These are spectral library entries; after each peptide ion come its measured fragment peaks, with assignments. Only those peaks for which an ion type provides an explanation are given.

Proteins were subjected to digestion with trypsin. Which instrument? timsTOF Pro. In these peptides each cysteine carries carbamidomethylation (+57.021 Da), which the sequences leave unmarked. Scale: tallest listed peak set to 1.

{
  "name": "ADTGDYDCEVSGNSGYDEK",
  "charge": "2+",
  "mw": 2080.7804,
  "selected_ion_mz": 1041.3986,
  "MZ": [391.178, 460.160, 554.240, 611.267, 623.224, 698.299, 720.246, 738.259, 869.356, 898.282, 948.361, 956.395, 1027.324, 1055.463, 1126.391, 1184.501, 1344.536, 1345.541, 2081.782],
  "height": [0.013, 0.022, 0.015, 0.025, 0.029, 0.026, 0.019, 0.035, 0.065, 0.012, 0.016, 0.125, 0.031, 0.040, 0.065, 0.016, 0.017, 0.019, 1.000],
  "assignment": ["y3", "b5", "y4", "y5", "b6", "y6", "b7-H2O", "b7", "y8", "b8", "y17²⁺", "y9", "b9", "y10", "b10", "y11", "y12", "y12+i", "parent"]
}
Chance of being right: 99%

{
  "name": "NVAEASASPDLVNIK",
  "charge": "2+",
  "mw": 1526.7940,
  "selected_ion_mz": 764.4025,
  "MZ": [285.154, 374.240, 485.235, 798.467, 885.504, 942.431, 956.536, 1043.567, 1114.607, 1154.562, 1243.649, 1314.692],
  "height": [0.142, 0.146, 0.161, 1.000, 0.887, 0.119, 0.856, 0.903, 0.621, 0.115, 0.304, 0.637],
  "assignment": ["b3", "y3", "b5", "y7", "y8", "b10", "y9", "y10", "y11", "b12", "y12", "y13"]
}
Chance of being right: 99%

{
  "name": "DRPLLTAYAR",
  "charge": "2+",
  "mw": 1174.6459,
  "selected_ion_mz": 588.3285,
  "MZ": [255.107, 272.132, 352.161, 392.190, 452.764, 480.255, 482.268, 522.302, 581.300, 595.352, 668.404, 678.389, 694.386, 696.399, 739.441, 767.435, 807.468, 886.503, 902.506, 904.521, 930.499, 973.548, 1001.542, 1060.620, 1175.648],
  "height": [0.058, 0.025, 0.011, 0.018, 0.021, 0.030, 0.013, 0.043, 0.067, 0.020, 0.011, 0.011, 0.108, 0.034, 0.048, 0.083, 0.085, 0.048, 0.026, 0.316, 0.033, 0.066, 0.013, 0.386, 1.000],
  "assignment": ["b2-NH3", "b2", "b3-NH3", "y3-NH3", "y8²⁺", "y4", "b4", "y9-NH3²⁺", "y5", "b5", "a6", "b6-H2O", "y6", "b6", "a7", "b7", "y7", "y8-H2O", "a8", "y8", "b8", "a9", "b9", "y9", "parent"]
}
Chance of being right: 99%

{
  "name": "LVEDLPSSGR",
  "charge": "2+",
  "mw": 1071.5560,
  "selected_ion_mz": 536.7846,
  "MZ": [245.077, 302.146, 319.167, 344.141, 358.160, 389.172, 406.200, 485.244, 486.227, 503.254, 598.327, 616.338, 731.369, 842.400, 860.406, 959.485],
  "height": [0.044, 0.023, 0.024, 0.039, 0.022, 0.035, 0.076, 0.079, 0.242, 0.817, 0.023, 0.784, 0.508, 0.067, 1.000, 0.093],
  "assignment": ["internal-ED", "y3-NH3", "y3", "internal-VED", "internal-EDL", "y4-NH3", "y4", "y5-H2O", "y5-NH3", "y5", "y6-H2O", "y6", "y7", "y8-H2O", "y8", "y9"]
}
Chance of being right: 99%